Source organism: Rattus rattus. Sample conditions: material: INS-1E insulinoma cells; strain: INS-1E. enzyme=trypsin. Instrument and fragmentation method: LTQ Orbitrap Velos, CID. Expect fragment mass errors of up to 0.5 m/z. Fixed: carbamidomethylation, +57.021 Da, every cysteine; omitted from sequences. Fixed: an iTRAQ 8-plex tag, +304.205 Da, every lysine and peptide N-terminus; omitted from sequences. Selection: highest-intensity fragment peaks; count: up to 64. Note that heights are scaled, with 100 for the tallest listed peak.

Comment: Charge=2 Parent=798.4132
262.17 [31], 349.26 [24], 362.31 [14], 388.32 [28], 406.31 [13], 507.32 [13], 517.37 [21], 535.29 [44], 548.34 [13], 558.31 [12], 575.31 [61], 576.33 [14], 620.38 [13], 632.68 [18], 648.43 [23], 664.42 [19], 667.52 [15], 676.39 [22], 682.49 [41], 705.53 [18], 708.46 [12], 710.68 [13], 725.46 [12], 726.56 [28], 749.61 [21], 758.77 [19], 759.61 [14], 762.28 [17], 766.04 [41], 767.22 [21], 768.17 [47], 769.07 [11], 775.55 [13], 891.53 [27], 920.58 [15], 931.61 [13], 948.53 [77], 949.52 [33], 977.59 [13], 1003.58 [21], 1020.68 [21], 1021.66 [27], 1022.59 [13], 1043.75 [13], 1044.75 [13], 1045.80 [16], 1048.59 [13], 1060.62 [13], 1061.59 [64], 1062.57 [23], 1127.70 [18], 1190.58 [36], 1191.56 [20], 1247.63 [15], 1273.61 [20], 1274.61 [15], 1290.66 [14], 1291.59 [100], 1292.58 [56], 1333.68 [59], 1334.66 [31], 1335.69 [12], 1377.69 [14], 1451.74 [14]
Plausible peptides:
#1 TELGSQTPESSR	0.99
Mods: only the fixed ones
Theoretical neutral mass: 1594.8105 Da
Backbone bonds with an ion: 8 of 11
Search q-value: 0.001
Identified fragments: 262.17 y2; 349.26 y3; 406.31 b1; 507.32 a2; 517.37 b2-H2O; 535.29 b2; 558.31 y5-NH3; 575.31 y5; 576.33 y5 isotope; 620.38 a3; 648.43 b3; 676.39 y6; 705.53 b4; 891.53 y8; 920.58 b6; 948.53 y9; 949.52 y9 isotope; 1003.58 b7-H2O; 1021.66 b7; 1022.59 b7 isotope; 1061.59 y10; 1062.57 y10 isotope; 1190.58 y11; 1191.56 y11 isotope; 1247.63 b9